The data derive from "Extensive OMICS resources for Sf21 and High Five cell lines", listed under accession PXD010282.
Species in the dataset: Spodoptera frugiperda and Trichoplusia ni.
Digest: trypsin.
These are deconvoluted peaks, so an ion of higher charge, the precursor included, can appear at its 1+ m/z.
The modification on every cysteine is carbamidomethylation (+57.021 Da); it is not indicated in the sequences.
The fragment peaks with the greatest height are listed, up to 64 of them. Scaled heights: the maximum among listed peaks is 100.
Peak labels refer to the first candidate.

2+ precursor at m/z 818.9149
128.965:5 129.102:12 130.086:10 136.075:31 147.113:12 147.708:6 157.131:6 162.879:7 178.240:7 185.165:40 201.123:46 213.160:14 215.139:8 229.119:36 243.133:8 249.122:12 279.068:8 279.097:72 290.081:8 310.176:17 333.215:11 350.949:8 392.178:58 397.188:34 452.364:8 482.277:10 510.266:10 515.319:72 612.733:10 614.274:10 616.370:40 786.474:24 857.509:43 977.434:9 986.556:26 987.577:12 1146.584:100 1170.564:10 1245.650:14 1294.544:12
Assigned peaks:
mz,ion
147.11,y1+ +K
515.32,y5+
616.37,y6+ +T
786.47,y8+ +GI
857.51,y9+ +A
986.56,y10+ +E
1146.58,y11+ +C
1245.65,y12+ +V
279.10,b2+ +YD
392.18,b3+ +L
129.10,y1-H2O+
130.09,y1-NH3+
185.17,int LV-CO
201.12,int DL-CO
213.16,int LV
215.14,int IT
229.12,int DL
290.08,int CE
136.08,immonium Y
Best match: YDLVCEAGITPSALK (confident, 99%)
PTMs: only the fixed ones
Elemental formula: C72H117N17O24S
Calculated mass: 1635.8178 Da
Mass error: -1.6 ppm
Share of listed intensity explained: 75%
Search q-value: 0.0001
Species: Trichoplusia ni
Residues the ladder does not order: Y1-D2, G8-I9, P11-L14